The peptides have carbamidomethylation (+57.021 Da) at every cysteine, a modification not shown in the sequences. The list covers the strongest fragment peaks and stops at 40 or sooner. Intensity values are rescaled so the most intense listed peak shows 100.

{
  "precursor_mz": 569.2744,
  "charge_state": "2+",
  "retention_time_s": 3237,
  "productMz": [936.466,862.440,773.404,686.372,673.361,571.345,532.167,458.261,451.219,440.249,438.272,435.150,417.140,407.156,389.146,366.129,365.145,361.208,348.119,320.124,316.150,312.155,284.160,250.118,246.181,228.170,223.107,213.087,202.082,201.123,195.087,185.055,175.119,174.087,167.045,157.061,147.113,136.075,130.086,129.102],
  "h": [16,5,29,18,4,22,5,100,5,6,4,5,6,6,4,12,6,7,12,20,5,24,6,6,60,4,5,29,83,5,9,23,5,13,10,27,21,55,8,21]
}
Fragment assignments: {"147.113": "y1", "246.181": "y2", "361.208": "y3", "458.261": "y4", "571.345": "y5", "686.372": "y6", "773.404": "y7", "936.466": "y8", "202.082": "b2", "365.145": "b3", "129.102": "y1-H2O", "130.086": "y1-NH3", "228.170": "y2-H2O", "440.249": "y4-H2O", "185.055": "b2-NH3", "348.119": "b3-NH3", "435.150": "b4-NH3", "174.087": "a2", "213.087": "int PD", "312.155": "int PDV", "316.150": "int SDI", "366.129": "int YSD", "136.075": "immonium Y"}
Best candidate: SNYSDIPDVK
Conf.: 99%
PTMs: none
Calculated monoisotopic mass: 1136.5350 Da
Precursor mass error: -0.6 ppm
Observed mass: 1136.534 Da
Order not shown by the fragments: S1-N2

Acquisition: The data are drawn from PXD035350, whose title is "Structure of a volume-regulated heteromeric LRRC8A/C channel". Species in the dataset: Homo sapiens and Mus musculus. The proteins had been digested by trypsin. The instrument was Orbitrap Exploris 480.